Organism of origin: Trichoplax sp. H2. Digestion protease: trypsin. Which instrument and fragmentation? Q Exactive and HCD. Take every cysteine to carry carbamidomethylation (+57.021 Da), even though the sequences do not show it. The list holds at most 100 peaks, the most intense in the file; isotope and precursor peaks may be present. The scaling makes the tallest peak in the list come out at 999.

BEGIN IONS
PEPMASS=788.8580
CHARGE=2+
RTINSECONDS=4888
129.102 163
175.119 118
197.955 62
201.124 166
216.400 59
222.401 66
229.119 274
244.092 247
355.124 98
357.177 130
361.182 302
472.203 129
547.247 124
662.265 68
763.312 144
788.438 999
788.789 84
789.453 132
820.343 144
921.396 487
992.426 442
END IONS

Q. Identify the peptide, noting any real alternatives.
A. VEQDLATGTDADGER
ID confidence: 99%

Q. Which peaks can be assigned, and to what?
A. 175.12 [y1], 361.18 [y3], 547.25 [y5], 763.31 [y7], 820.34 [y8], 921.40 [y9], 992.43 [y10], 229.12 [b2], 357.18 [b3], 472.20 [b4], 201.12 [a2], 244.09 [internal QD]

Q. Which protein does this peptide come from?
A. Syntaxin-binding protein 1 (TRIADDRAFT_20443, B3RPC7, Trichoplax adhaerens), residues 360 to 374.

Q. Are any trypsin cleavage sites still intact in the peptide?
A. It has none.